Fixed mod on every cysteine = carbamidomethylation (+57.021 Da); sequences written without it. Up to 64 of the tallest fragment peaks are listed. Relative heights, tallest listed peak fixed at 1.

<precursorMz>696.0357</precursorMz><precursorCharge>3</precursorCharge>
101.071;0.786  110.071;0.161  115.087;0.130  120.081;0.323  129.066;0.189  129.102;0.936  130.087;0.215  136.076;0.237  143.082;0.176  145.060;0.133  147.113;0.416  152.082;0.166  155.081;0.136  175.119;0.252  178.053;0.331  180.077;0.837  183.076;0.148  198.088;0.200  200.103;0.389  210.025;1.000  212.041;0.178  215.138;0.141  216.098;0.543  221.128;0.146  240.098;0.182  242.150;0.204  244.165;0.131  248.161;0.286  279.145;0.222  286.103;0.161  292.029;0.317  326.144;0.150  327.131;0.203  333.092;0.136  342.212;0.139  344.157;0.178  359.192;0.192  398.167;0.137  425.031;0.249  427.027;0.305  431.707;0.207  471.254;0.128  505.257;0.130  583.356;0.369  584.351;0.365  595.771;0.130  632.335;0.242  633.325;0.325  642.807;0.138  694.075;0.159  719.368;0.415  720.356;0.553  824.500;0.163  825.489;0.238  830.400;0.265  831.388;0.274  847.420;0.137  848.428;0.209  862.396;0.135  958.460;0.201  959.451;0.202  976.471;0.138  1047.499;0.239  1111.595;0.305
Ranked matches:
1) KAAAQLLQSQAQQSGAQQ(+0.98)TK 0.40
2) KAAAQLLQSQAQ(+0.98)QSGAQQTK 0.30
3) KAAAQLLQSQAQQSGAQ(+0.98)QTK 0.25
From protein: Septin-11 (SEPTIN11, Q9NVA2)
Species: Homo sapiens
Measured neutral mass: 2085.085 Da
Peaks accounted for (best match): 129.102 = y1-18; 101.071 = immonium Q; 720.356 = y7; 216.098 = int. SGA; 147.113 = y1; 583.356 = b6; 633.325 = y6; 248.161 = y2; 831.388 = y8-17; 830.400 = y8-18; 1047.499 = y10; 130.087 = y1-17; 959.451 = y9-17; 958.460 = y9-18; 198.088 = int. SGA-18; 359.192 = y3-18; 344.157 = int. QSQ; 824.500 = b8; 326.144 = int. QSQ-18; 342.212 = b4; 976.471 = y9; 505.257 = y4

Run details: The sample is from Homo sapiens. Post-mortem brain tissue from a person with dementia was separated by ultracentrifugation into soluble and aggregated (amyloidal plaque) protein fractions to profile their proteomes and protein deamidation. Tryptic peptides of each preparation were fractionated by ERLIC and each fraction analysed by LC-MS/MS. Sample details: run type: fraction series; material: post-mortem brain tissue; clinical group: dementia; fraction: ERLIC fraction 05. The protease here was trypsin. Spectra were acquired by HCD fragmentation.